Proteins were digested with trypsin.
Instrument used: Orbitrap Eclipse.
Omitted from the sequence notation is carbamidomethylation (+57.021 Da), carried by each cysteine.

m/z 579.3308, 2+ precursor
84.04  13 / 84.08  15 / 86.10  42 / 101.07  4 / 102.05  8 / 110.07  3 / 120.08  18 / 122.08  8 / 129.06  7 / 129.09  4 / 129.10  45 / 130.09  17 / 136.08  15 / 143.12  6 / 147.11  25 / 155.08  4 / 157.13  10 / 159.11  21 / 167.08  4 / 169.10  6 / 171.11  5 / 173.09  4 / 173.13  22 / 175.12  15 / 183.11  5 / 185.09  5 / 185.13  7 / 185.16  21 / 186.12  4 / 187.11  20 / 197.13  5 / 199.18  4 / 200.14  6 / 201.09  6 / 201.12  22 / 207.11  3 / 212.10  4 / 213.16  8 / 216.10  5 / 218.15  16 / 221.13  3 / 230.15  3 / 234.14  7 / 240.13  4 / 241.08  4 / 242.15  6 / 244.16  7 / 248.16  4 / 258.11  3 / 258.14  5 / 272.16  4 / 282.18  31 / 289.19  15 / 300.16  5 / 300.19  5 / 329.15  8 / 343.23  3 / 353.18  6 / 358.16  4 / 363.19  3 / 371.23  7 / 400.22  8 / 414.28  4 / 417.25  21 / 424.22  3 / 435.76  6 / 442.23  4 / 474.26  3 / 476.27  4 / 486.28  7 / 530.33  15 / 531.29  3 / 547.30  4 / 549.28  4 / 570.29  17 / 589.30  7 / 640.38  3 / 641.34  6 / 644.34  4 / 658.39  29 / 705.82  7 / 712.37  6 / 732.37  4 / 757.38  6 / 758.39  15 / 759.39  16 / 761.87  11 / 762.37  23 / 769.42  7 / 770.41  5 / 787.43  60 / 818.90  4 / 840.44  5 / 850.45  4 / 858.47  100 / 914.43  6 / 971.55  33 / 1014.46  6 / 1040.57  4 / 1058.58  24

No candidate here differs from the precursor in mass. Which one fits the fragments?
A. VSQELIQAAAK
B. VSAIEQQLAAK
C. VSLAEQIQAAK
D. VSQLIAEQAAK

Option C.

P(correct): 99%
Ion assignments:
147.11	y1 +K
218.15	y2 +A
289.19	y3 +A
417.25	y4 +Q
530.33	y5 +I
658.39	y6 +Q
787.43	y7 +E
858.47	y8 +A
971.55	y9 +L
486.28	y9(2+)
1058.58	y10 +S
187.11	b2 +VS
300.19	b3 +L
371.23	b4 +A
129.10	y1-H2O
130.09	y1-NH3
200.14	y2-H2O
201.12	y2-NH3
272.16	y3-NH3
400.22	y4-NH3
769.42	y7-H2O
770.41	y7-NH3
1040.57	y10-H2O
169.10	b2-H2O
282.18	b3-H2O
159.11	a2
343.23	a4
157.13	LA-CO internal
173.09	AE-CO internal
185.13	LA internal
201.09	AE internal
242.15	QI internal
258.11	EQ internal
329.15	AEQ internal
442.23	LAEQ internal
84.04	imm E-H2O
84.08	imm K-NH3
86.10	imm L/I
101.07	imm Q
102.05	imm E